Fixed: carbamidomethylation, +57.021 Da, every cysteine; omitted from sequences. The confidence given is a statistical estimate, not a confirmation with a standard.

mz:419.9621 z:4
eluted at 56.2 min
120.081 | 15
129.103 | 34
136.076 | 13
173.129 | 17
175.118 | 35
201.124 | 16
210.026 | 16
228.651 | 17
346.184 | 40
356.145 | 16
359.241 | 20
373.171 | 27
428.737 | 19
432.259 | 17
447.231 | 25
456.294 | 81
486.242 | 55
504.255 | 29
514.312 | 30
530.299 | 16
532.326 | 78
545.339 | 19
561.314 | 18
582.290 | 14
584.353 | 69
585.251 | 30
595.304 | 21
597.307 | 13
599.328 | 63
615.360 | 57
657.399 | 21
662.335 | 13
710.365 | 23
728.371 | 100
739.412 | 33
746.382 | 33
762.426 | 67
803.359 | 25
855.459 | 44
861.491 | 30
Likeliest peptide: KDEPDAFKELGTGNR
How sure: confident, 99%
PTMs: none
Elemental formula: C71H113N21O26
Precursor mass error: +1.6 ppm
Explained intensity: 41%
Taxon: Homo sapiens
Observed mass: 1675.819 Da
Stretches of unproven order: K1-E3, P4-D5, A6-F7, E9-L10, G13-N14
Ions assigned:
120.081,immonium F
175.118,y1
346.184,y3
356.145,b3-NH3
373.171,b3
428.737,y8-H2O++
447.231,y4
486.242,y5-H2O
504.255,y5
585.251,b5
595.304,y11-H2O++
599.328,y6-H2O
728.371,y7-H2O
746.382,y7
803.359,b7

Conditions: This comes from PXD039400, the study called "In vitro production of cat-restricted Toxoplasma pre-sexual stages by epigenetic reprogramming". Species listed for the study: Homo sapiens and Toxoplasma gondii RH. Sample details: strain: RH AP2XII-1 mAID / AP2XI-2 mAID; material: infected human foreskin fibroblast cells; genotype: AP2XII-1 and AP2XI-2 conditional double knockdown (auxin-inducible degron); treatment: indole-3-acetic acid (AP2 depletion); time: 48 h; medium: DMEM with 10% fetal bovine serum. Digestion enzyme: trypsin. Spectrometer: Q Exactive HF.